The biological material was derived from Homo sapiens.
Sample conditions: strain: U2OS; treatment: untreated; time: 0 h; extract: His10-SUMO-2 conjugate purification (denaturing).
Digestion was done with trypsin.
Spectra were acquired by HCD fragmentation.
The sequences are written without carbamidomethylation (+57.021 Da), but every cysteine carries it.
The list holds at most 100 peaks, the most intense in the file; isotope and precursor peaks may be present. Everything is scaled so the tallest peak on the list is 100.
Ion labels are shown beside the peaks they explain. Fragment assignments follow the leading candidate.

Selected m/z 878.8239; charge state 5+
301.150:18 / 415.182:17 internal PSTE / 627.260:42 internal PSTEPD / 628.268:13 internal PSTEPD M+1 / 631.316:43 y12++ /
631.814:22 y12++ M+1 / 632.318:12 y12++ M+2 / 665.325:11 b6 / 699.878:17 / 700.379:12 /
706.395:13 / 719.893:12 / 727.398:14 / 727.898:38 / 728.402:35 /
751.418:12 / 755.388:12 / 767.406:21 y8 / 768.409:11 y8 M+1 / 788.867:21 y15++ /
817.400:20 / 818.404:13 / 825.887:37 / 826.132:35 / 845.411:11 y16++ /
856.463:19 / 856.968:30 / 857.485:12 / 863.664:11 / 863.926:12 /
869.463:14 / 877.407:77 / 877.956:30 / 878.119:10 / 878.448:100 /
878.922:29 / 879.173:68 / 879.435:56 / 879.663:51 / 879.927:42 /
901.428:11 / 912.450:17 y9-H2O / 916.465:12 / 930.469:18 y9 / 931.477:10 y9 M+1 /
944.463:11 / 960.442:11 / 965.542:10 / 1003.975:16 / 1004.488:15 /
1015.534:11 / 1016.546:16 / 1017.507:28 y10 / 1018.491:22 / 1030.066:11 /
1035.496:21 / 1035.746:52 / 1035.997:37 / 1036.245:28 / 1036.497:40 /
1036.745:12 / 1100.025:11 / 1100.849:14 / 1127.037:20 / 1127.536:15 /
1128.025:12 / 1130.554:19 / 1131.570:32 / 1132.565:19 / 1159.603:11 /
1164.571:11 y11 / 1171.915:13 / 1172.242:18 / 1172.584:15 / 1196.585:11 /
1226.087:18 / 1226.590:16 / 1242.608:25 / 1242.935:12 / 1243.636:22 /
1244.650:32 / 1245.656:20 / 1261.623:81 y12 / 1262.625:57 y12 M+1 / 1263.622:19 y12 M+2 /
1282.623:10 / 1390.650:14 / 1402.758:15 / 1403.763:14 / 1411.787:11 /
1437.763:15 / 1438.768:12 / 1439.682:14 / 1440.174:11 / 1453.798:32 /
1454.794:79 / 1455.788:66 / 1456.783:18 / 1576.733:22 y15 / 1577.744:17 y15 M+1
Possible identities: {"HLPSTEPDPHVVRIGWSLDSCSTQLGEEPFSYGYGGTGKK picked at isotope +1": 0.50, "HLPSTEPDPHVVRIGWSLDSCSTQ(+0.98)LGEEPFSYGYGGTGKK": 0.35}
Protein match: Heterogeneous nuclear ribonucleoprotein U-like protein 1 (HNRNPUL1, Q9BUJ2); Position in protein: 271-310; Organism: Homo sapiens; Neutral mass: 4389.083 Da (M+1 peak)